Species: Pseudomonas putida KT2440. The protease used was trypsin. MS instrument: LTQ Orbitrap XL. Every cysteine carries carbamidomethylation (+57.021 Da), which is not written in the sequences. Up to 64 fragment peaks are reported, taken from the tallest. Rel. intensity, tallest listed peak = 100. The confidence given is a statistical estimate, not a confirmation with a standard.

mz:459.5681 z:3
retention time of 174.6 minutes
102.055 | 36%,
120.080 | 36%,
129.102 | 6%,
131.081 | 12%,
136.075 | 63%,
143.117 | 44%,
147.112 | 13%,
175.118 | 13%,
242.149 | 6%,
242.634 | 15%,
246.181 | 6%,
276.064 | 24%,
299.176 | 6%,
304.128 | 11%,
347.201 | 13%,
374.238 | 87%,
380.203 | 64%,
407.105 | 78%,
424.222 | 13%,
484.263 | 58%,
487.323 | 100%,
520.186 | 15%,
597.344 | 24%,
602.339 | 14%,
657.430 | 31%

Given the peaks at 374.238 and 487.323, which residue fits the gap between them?
Gap 113.085: leucine or isoleucine (L/I), residue mass 113.084.

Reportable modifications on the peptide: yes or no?
No, nothing to report.

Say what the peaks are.
102.055 -> imm. E, 129.102 -> y1-H2O, 147.112 -> y1, 242.149 -> internal-IGA, 246.181 -> y2, 276.064 -> b2, 374.238 -> y4, 407.105 -> b3, 487.323 -> y5, 520.186 -> b4, 657.430 -> y7

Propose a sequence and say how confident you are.
CDMIAEGIIGAVK (99%)

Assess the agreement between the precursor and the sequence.
Expected m/z 459.5686; deviation -1.1 ppm.